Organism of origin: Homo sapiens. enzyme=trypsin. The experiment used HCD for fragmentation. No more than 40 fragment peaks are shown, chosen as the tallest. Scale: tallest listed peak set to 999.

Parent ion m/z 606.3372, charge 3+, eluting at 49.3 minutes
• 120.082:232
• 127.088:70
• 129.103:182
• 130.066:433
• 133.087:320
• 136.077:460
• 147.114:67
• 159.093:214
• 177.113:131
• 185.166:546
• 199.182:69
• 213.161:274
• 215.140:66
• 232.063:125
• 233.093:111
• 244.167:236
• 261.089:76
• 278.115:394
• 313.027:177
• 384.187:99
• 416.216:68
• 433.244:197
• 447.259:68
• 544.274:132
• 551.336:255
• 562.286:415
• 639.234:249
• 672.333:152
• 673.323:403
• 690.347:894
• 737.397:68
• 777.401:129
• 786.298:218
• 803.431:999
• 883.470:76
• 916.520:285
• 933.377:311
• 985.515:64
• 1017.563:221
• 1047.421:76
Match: (carb)-VLETKWTLLQEQGTK - 0.95
Modified residues: carbamylation on the N-terminus | Chemical formula: C81H133N21O26 | Species: Homo sapiens | Measured neutral mass: 1815.990 Da
Peak assignments: y7 (803.431), y6 (690.347), y5 (562.286), y6-17 (673.323), y8 (916.520), y9 (1017.563), imm W (159.093), y4 (433.244), y1-18 (129.103), y6-18 (672.333), y5-18 (544.274), b7-18 (883.470), y4-17 (416.216), y1 (147.114), internal-TL (215.140)